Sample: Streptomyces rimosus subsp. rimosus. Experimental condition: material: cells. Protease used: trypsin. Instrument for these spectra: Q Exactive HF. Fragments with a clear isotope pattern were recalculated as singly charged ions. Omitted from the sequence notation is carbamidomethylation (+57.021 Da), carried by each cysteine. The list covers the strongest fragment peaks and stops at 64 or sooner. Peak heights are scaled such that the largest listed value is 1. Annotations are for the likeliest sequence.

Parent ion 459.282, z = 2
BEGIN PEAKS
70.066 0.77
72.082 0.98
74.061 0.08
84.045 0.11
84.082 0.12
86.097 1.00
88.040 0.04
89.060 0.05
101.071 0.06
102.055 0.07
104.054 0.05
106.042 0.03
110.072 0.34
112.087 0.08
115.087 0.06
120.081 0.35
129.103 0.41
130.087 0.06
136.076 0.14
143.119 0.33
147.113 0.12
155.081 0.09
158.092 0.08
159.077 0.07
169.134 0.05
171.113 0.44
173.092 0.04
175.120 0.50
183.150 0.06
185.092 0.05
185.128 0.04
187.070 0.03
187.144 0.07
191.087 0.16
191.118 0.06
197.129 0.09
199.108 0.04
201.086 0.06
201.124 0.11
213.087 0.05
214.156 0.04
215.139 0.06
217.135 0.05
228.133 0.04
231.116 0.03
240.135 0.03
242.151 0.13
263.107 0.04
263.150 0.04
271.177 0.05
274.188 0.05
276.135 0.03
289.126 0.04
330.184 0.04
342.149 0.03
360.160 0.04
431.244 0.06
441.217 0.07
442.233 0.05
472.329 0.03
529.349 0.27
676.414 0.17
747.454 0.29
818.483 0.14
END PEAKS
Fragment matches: 175.12 (y1 +R) | 472.33 (y4 +ALL) | 529.35 (y5 +G) | 676.41 (y6 +F) | 747.45 (y7 +A) | 818.48 (y8 +A) | 171.11 (b2 +VA) | 242.15 (b3 +A) | 158.09 (y1-NH3) | 271.18 (y2-NH3) | 143.12 (a2) | 214.16 (a3) | 185.13 (int AL) | 276.14 (int AFG) | 72.08 (immonium V) | 86.10 (immonium L/I) | 112.09 (immonium R-NH3) | 120.08 (immonium F)
Proposed peptide: VAAFGALLR [0.99]
Mods: none | Intensity explained: 54% | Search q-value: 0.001 | Taxon: Streptomyces rimosus | Observed mass: 916.549 Da